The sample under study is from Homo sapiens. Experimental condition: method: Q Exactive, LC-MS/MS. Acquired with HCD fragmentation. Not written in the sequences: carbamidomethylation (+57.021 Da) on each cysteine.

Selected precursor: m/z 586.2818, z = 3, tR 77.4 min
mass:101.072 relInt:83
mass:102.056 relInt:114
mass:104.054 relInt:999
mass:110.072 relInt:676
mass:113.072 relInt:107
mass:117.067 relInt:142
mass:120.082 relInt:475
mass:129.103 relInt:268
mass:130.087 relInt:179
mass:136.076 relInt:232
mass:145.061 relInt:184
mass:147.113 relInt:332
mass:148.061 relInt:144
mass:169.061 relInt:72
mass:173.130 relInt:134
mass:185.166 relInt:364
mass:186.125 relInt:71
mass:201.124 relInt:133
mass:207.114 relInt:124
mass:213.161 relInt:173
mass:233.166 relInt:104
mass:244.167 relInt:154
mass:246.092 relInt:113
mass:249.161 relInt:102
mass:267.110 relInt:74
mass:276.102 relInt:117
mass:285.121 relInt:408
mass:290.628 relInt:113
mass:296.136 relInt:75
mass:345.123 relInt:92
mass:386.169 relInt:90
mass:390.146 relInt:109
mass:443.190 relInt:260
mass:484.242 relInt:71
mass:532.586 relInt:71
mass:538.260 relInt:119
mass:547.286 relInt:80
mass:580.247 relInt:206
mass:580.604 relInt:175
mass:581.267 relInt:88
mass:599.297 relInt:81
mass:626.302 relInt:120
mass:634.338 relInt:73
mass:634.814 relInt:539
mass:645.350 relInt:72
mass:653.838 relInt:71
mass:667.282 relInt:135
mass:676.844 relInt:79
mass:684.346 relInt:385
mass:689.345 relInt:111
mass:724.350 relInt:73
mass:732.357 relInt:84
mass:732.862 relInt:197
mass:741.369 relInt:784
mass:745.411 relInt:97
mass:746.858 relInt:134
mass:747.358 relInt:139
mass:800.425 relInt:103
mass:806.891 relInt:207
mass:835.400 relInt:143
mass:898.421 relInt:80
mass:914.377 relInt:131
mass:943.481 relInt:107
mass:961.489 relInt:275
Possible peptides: {"SGMNVARLNFSHGTHE": "high"}
PTMs: none
Elemental formula: C73H113N25O24S
Mass error: +7.1 ppm
Explained intensity: 62%
Bonds covered: 13 of 15
Protein: Pyruvate kinase PKM (PKM, P14618)
Organism: Homo sapiens
Neutral mass: 1755.824 Da
Fragment annotation: 102.056 (immonium E), 104.054 (immonium M), 110.072 (immonium H), 117.067 (a2), 120.082 (immonium F), 145.061 (b2), 148.061 (y1), 246.092 (internal MN), 267.110 (y2-H2O), 276.102 (b3), 285.121 (y2), 290.628 (y5++), 296.136 (internal HGT), 386.169 (y3), 390.146 (b4), 443.190 (y4), 538.260 (y14+++), 580.247 (y5), 580.604 (precursor-NH3+++), 599.297 (y10++), 626.302 (y11-NH3++), 634.814 (y11++), 667.282 (y6), 684.346 (y12++), 732.357 (y13-H2O++), 732.862 (y13-NH3++), 741.369 (y13++), 806.891 (y14++), 835.400 (y15++), 943.481 (b9)